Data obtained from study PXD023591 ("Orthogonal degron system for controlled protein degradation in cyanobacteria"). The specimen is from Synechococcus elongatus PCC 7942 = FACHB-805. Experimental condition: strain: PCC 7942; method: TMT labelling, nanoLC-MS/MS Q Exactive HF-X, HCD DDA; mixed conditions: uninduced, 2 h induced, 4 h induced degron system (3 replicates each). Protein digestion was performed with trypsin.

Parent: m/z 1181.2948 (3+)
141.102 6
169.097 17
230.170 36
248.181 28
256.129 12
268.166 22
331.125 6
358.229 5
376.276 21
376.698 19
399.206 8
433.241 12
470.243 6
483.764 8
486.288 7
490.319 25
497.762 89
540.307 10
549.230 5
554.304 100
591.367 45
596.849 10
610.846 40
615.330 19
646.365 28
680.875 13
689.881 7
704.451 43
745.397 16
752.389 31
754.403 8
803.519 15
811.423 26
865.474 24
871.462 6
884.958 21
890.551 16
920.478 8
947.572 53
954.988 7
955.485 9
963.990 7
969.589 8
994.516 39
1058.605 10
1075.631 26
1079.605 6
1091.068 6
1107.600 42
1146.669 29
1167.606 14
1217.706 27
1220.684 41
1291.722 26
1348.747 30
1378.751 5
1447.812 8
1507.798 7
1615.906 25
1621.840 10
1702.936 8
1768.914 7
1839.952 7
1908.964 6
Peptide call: (tmt)-QQEHLELIASENFASPAVMAAQGSVLTNK(tmt) (99%)
Modifications: a TMT 6/10/11-plex tag on the N-terminus and a TMT 6/10/11-plex tag on K29
Elemental formula: C149[13C]8H255N39[15N]2O49S
Calculated monoisotopic mass: 3540.8652 Da
Mass error: -0.7 ppm
Matched intensity: 93%
Bonds covered: 27 of 28
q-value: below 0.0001
From protein: Serine hydroxymethyltransferase (glyA, Q31RK5)
Position in protein: 27-55
Taxon: Synechococcus elongatus
Precursor neutral mass: 3540.863 Da
Fragment assignments: internal PA-CO (141.102); internal PA (169.097); whole tag (230.170); internal ASP (256.129); internal PAV (268.166); internal SEN (331.125); b1 (358.229); y1 (376.276); b4^2+ (376.698); internal PAVM (399.206); b5^2+ (433.241); internal PAVMA (470.243); b2 (486.288); y2 (490.319); b6^2+ (497.762); b7^2+ (554.304); y3 (591.367); b8^2+ (610.846); b3 (615.330); b9^2+ (646.365); b10-H2O^2+ (680.875); b10^2+ (689.881); y4 (704.451); b11-H2O^2+ (745.397); b4 (752.389); b11^2+ (754.403); y5 (803.519); b12^2+ (811.423); b5 (865.474); b13^2+ (884.958); y6 (890.551); b14^2+ (920.478); y7 (947.572); b15-H2O^2+ (954.988); b15-NH3^2+ (955.485); b15^2+ (963.990); b6 (994.516); y8-NH3 (1058.605); y8 (1075.631); a7 (1079.605); b7 (1107.600); y9 (1146.669); y10 (1217.706); b8 (1220.684); b9 (1291.722); y11 (1348.747); b10 (1378.751); y12 (1447.812); b11 (1507.798); y14 (1615.906); b12 (1621.840); y15 (1702.936); b13 (1768.914); b14 (1839.952); b15-H2O (1908.964)